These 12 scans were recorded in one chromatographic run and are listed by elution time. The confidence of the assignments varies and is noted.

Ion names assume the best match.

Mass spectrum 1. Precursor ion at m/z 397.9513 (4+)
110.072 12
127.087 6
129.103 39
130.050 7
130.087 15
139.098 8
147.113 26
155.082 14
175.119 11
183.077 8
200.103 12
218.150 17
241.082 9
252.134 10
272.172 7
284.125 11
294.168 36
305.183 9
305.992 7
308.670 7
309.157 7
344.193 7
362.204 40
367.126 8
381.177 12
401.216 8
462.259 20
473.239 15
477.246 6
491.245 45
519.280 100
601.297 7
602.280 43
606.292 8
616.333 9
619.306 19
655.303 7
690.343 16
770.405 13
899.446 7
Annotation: 147.113 is y1, 218.150 is y2, 305.183 is y3, 362.204 is y4, 491.245 is y5, 619.306 is y6, 690.343 is y7, 294.168 is b2, 462.259 is b4, 519.280 is b5, 616.333 is b6, 308.670 is b6++, 770.405 is b8, 899.446 is b9, 129.103 is y1-H2O, 130.087 is y1-NH3, 344.193 is y4-H2O, 473.239 is y5-H2O, 601.297 is y6-H2O, 602.280 is y6-NH3, 127.087 is int(GP-CO), 155.082 is int(GP), 200.103 is int(AQ), 252.134 is int(GPP), 284.125 is int(PGE), 309.157 is int(GPPG), 381.177 is int(PPGE), 477.246 is int(PAGPPG), 110.072 is imm. H
What it could be:
1) RHPAGPPGEAQEGSAK - 99%
Intensity explained: 87%; Bond coverage: 12 of 15; Residues the ladder does not order: R1-H2, P3-A4, P7-G8

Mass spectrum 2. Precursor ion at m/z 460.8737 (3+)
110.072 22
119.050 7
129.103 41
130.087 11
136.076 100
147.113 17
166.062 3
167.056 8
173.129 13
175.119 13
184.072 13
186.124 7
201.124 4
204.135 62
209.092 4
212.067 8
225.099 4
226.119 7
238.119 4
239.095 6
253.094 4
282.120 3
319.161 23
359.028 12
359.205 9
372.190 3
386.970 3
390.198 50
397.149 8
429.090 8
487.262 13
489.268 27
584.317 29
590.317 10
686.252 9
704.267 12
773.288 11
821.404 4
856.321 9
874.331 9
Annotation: 147.113 is y1, 204.135 is y2, 319.161 is y3, 390.198 is y4, 489.268 is y5, 590.317 is y6, 821.404 is y9, 704.267 is b7, 129.103 is y1-H2O, 130.087 is y1-NH3, 186.124 is y2-H2O, 372.190 is y4-H2O, 686.252 is b7-H2O, 773.288 is b8-H2O, 874.331 is b9-H2O, 173.129 is int(TV-CO), 201.124 is int(TV), 225.099 is int(SH), 253.094 is int(HD), 282.120 is int(GSH), 397.149 is int(GSHD), 110.072 is imm. H, 136.076 is imm. Y
What it could be:
1) YGSHDGSSTVADGK - 99%
Intensity explained: 74%; Bond coverage: 8 of 13; Residues the ladder does not order: Y1-D5, G6-S7

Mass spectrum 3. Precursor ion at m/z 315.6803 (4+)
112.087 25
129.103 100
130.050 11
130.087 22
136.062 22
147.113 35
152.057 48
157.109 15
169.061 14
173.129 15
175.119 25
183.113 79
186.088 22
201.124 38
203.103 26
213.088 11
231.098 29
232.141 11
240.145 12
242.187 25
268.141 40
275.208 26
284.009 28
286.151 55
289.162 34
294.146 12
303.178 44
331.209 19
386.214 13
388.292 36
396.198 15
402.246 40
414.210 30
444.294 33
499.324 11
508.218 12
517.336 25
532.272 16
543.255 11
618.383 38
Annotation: 147.113 is y1, 275.208 is y2, 388.292 is y3, 517.336 is y4, 618.383 is y5, 286.151 is b2, 414.210 is b3, 543.255 is b4, 129.103 is y1-H2O, 130.087 is y1-NH3, 499.324 is y4-H2O, 268.141 is b2-H2O, 396.198 is b3-H2O, 386.214 is a3, 112.087 is imm. R-NH3
What it could be:
1) REQEVTELKK - 99%
Intensity explained: 43%; Bond coverage: 8 of 9; Residues the ladder does not order: R1-E2

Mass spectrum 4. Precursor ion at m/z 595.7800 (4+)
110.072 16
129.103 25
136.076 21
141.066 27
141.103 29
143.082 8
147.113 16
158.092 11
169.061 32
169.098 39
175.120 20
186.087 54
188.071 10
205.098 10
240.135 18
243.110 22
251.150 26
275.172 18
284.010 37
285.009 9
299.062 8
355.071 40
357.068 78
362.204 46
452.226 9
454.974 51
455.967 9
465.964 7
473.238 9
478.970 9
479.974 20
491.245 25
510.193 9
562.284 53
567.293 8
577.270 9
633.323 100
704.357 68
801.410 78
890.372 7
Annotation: 147.113 is y1, 275.172 is y3, 362.204 is y4, 491.245 is y5, 562.284 is y6, 633.323 is y7, 704.357 is y8, 801.410 is y9, 186.087 is b2, 243.110 is b3, 129.103 is y1-H2O, 473.238 is y5-H2O, 169.061 is b2-NH3, 890.372 is b9-NH3, 158.092 is a2, 141.103 is int(PA-CO), 143.082 is int(AA), 169.098 is int(PA), 240.135 is int(PAA), 110.072 is imm. H
What it could be:
1) ANGQENGHVKVN[Deamidated]GDASPAAAESGAK - 40%
2) ANGQEN[Deamidated]GHVKVNGDASPAAAESGAK - 40%

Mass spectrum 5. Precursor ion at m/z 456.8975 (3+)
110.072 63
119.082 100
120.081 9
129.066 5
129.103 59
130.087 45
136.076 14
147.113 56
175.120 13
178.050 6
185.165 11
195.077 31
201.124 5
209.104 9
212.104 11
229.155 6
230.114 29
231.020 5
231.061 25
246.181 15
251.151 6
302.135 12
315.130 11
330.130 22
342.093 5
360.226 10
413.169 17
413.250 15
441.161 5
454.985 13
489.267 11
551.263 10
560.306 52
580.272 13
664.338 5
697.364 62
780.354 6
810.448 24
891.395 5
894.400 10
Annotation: 147.113 is y1, 246.181 is y2, 360.226 is y3, 489.267 is y4, 560.306 is y5, 697.364 is y6, 810.448 is y7, 230.114 is b2, 129.103 is y1-H2O, 130.087 is y1-NH3, 229.155 is y2-NH3, 212.104 is b2-H2O, 209.104 is int(HA), 231.061 is int(N[Deamidated]D), 251.151 is int(LH), 315.130 is int(AEN), 330.130 is int(N[Deamidated]DV), 110.072 is imm. H
What it could be:
1) TQN[Deamidated]DVLHAENVK - 98%
Intensity explained: 62%; Bond coverage: 8 of 11; Residues the ladder does not order: T1-Q2, N3-V5

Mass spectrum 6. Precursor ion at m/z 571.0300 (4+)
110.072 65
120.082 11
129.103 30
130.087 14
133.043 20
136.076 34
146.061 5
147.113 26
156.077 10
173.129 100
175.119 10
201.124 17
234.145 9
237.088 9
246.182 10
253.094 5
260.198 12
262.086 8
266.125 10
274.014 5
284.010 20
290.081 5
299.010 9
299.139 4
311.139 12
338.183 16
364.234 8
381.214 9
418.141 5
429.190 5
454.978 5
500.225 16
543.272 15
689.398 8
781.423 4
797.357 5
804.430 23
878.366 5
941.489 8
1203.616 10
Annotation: 147.113 is y1, 234.145 is y2, 381.214 is y3, 1203.616 is y11, 201.124 is b2, 129.103 is y1-H2O, 130.087 is y1-NH3, 173.129 is a2, 262.086 is int(C[Carbamidomethyl]E-CO), 290.081 is int(C[Carbamidomethyl]E), 418.141 is int(C[Carbamidomethyl]EQ), 110.072 is imm. H, 120.082 is imm. F, 133.043 is imm. C(cam), 136.076 is imm. Y
What it could be:
1) SLC[Carbamidomethyl]EQVSHHPPSAAHYVFSK - 90%
Intensity explained: 61%; Bond coverage: 5 of 19; Residues the ladder does not order: S1-L2, C3-H9, P10-V17
Another precursor seems to contribute: SLHDALC[Carbamidomethyl]VVK (2+), giving 246.182 is y2, 338.183 is b3, 689.398 is y6, 797.357 is b7, 804.430 is y7, 941.489 is y8

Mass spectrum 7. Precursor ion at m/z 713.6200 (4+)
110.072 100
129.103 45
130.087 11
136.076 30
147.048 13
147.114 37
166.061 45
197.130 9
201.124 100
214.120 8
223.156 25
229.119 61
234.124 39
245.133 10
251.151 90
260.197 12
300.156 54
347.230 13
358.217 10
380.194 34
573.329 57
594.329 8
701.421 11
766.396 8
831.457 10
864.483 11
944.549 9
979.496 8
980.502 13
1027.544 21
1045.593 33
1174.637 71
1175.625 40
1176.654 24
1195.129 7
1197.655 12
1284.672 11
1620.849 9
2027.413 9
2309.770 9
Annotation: 147.114 is y1, 260.197 is y2, 347.230 is y3, 573.329 is y5, 701.421 is y6, 864.483 is y7, 1027.544 is y8, 1197.655 is y10, 229.119 is b2, 300.156 is b3, 129.103 is y1-H2O, 130.087 is y1-NH3, 201.124 is a2, 223.156 is int(IH-CO), 251.151 is int(IH), 110.072 is imm. H, 136.076 is imm. Y
What it could be:
1) DLAVHQTGHNSGVIHSGIYYKPESLK isolated at M+1 - 85%
Intensity explained: 61%; Bond coverage: 10 of 25; Residues the ladder does not order: D1-L2, V4-S16, G17-I18, P22-E23

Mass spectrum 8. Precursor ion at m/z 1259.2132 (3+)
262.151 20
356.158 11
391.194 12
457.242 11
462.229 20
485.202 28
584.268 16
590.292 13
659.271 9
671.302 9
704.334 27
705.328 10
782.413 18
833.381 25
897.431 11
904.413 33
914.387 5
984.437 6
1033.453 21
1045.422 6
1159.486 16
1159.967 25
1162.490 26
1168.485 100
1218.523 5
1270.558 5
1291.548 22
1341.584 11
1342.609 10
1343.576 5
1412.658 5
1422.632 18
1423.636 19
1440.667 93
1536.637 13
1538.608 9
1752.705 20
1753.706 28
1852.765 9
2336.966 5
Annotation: 262.151 is y2, 391.194 is y3, 462.229 is y4, 590.292 is y5, 704.334 is y6, 833.381 is y7, 904.413 is y8, 1033.453 is y9, 1162.490 is y10, 1291.548 is y11, 1536.637 is y13, 1752.705 is y15, 1168.485 is y21++, 457.242 is b4, 782.413 is b7, 897.431 is b8, 1270.558 is b13, 1341.584 is b14, 671.302 is b14++, 1440.667 is b15, 1159.486 is y21-H2O++, 1159.967 is y21-NH3++, 1422.632 is b15-H2O, 1423.636 is b15-NH3, 356.158 is int(PSGN), 485.202 is int(PSGNE), 584.268 is int(PSGNEV), 1753.706 is y15 M+1
What it could be:
1) AKQEPEVN[Deamidated]GGSGDAVPSGNEVSENMEEEAENQAESR - 99%
Intensity explained: 89%; Bond coverage: 18 of 35; Residues the ladder does not order: A1-E4, P5-V7, G9-D13, P16-V21, S22-E23, N24-M25, S35-R36

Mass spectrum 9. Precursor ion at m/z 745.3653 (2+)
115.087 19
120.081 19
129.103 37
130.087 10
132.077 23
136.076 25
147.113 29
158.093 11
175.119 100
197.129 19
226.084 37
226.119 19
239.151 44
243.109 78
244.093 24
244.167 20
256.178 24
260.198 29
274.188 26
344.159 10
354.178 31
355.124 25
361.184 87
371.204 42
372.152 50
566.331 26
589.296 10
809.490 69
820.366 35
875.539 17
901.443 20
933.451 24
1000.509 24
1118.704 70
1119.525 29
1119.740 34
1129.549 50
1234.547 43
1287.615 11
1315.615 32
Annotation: 175.119 is y1, 361.184 is y3, 589.296 is y5, 820.366 is y7, 933.451 is y8, 1119.525 is y9, 1234.547 is y10, 256.178 is b2, 371.204 is b3, 901.443 is b7, 1000.509 is b8, 1129.549 is b9, 1315.615 is b11, 158.093 is y1-NH3, 344.159 is y3-NH3, 239.151 is b2-NH3, 354.178 is b3-NH3, 1287.615 is a11
What it could be:
1) VRDWLC[Carbamidomethyl]AVEGER - 99%
Intensity explained: 47%; Bond coverage: 8 of 11; Residues the ladder does not order: V1-R2, C6-A7, G10-E11

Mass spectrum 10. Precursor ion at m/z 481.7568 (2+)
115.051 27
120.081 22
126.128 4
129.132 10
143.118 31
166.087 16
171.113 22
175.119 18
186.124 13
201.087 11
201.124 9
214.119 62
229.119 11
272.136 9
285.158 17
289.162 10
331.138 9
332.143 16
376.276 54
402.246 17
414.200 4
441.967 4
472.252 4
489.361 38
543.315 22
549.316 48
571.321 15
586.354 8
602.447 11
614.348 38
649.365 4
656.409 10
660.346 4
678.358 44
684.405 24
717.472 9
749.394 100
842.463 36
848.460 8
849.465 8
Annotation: 175.119 is y1, 289.162 is y2, 402.246 is y3, 549.316 is y4, 678.358 is y5, 749.394 is y6, 848.460 is y7, 115.051 is b1, 214.119 is b2, 285.158 is b3, 414.200 is b4, 272.136 is y2-NH3, 660.346 is y5-H2O, 186.124 is a2, 143.118 is int(VA-CO), 171.113 is int(VA), 201.087 is int(AE), 120.081 is imm. F, 849.465 is y7 M+1
What it could be:
1) [Carbamyl]-AVAEFLNR - 99%
Intensity explained: 58%; Bond coverage: 7 of 7; Residues the ladder does not order: none

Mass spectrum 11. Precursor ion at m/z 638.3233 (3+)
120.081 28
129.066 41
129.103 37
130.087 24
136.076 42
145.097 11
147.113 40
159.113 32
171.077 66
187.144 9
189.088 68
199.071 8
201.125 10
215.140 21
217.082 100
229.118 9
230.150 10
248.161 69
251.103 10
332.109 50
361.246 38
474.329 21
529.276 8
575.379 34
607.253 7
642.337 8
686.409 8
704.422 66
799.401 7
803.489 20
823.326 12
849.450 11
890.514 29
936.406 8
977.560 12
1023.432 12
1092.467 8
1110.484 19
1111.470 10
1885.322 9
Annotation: 147.113 is y1, 248.161 is y2, 361.246 is y3, 474.329 is y4, 575.379 is y5, 704.422 is y6, 803.489 is y7, 890.514 is y8, 977.560 is y9, 217.082 is b2, 332.109 is b3, 823.326 is b7, 936.406 is b8, 1023.432 is b9, 1110.484 is b10, 129.103 is y1-H2O, 130.087 is y1-NH3, 230.150 is y2-H2O, 686.409 is y6-H2O, 199.071 is b2-H2O, 1092.467 is b10-H2O, 189.088 is a2, 187.144 is int(TL-CO), 201.125 is int(LS), 215.140 is int(TL), 229.118 is int(DL), 136.076 is imm. Y
What it could be:
1) TDDYGRDLSSVQ[Deamidated]TLLTK - 99%
Intensity explained: 76%; Bond coverage: 12 of 16; Residues the ladder does not order: T1-D2, Y4-D7

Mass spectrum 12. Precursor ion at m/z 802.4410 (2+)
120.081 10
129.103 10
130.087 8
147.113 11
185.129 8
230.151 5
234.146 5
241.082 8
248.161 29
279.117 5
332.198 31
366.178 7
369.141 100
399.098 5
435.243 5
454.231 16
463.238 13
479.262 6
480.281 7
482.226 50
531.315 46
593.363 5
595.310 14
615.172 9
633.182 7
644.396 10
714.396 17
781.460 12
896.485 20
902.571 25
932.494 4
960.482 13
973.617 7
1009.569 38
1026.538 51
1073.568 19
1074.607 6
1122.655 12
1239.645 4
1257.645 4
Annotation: 147.113 is y1, 248.161 is y2, 531.315 is y5, 644.396 is y6, 781.460 is y7, 896.485 is y8, 1009.569 is y9, 1122.655 is y10, 241.082 is b2, 369.141 is b3, 482.226 is b4, 595.310 is b5, 960.482 is b8, 1073.568 is b9, 1257.645 is b11, 129.103 is y1-H2O, 130.087 is y1-NH3, 230.151 is y2-H2O, 1239.645 is b11-H2O, 454.231 is a4, 366.178 is int(LDH), 479.262 is int(ILDH)
What it could be:
1) [Gln->pyro-Glu]-QEQLILDHLPSVTK - 99%
Intensity explained: 67%; Bond coverage: 11 of 13; Residues the ladder does not order: Q1-E2, P10-S11

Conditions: This one is from Homo sapiens. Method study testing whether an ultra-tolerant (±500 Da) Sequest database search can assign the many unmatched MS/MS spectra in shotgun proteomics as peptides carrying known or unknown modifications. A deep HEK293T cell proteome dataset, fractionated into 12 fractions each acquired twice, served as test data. Recorded for this sample: strain: HEK293T; material: cells; method: Q Exactive, data-dependent MS/MS. Proteins were subjected to digestion with trypsin. Ion dissociation was performed by HCD.